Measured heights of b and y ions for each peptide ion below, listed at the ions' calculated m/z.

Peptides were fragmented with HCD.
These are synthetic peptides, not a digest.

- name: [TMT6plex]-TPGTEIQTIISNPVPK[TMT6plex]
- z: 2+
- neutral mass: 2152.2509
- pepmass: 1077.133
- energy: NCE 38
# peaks
331.22 280 = b1 | 376.28 230 = y1 | 473.33 999 = y2 | 485.29 30 = b3 | 572.40 30 = y3 | 586.34 70 = b4
669.45 110 = y4 | 715.38 320 = b5 | 783.49 20 = y5 | 784.47 20 = y12^2 | 828.47 170 = b6 | 870.52 20 = y6
956.53 140 = b7 | 983.61 10 = y7 | 1057.57 150 = b8 | 1170.66 80 = b9 | 1283.74 40 = b10 | 1370.77 20 = b11
1484.82 20 = b12

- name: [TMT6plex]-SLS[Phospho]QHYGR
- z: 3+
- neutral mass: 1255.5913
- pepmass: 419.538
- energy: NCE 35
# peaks
175.12 330 = y1 | 232.14 310 = y2 | 266.63 320 = y4^2 | 317.20 270 = b1 | 395.20 999 = y3 | 430.29 110 = b2
532.26 320 = y4

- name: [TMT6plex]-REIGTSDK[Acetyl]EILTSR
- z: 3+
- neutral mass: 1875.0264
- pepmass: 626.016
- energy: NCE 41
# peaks
175.12 599 = y1 | 193.64 120 = b1^2 | 258.16 190 = b2^2 | 262.15 160 = y2 | 314.70 30 = b3^2 | 343.21 60 = b4^2
363.20 310 = y3 | 386.27 80 = b1 | 393.74 50 = b5^2 | 437.25 80 = b6^2 | 476.28 529 = y4 | 494.77 999 = b7^2
515.31 60 = b2 | 579.82 280 = b8^2 | 589.37 470 = y5 | 644.34 400 = b9^2 | 700.88 100 = b10^2 | 718.41 350 = y6
786.47 70 = b5 | 873.50 40 = b6 | 888.51 270 = y7 | 988.53 320 = b7 | 1003.54 70 = y8 | 1090.57 40 = y9
1248.64 40 = y11 | 1287.67 40 = b9

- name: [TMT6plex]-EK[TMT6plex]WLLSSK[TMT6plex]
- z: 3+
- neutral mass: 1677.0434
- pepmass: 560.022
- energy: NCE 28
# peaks
358.74 210 = b2^2 | 359.21 140 = b1 | 376.28 140 = y1 | 451.78 360 = b3^2 | 463.31 190 = y2 | 508.32 999 = b4^2
550.34 709 = y3 | 564.86 819 = b5^2 | 608.38 130 = b6^2 | 651.89 40 = b7^2 | 660.43 140 = y7^2 | 663.42 500 = y4
716.47 40 = b2 | 776.51 100 = y5 | 962.59 50 = y6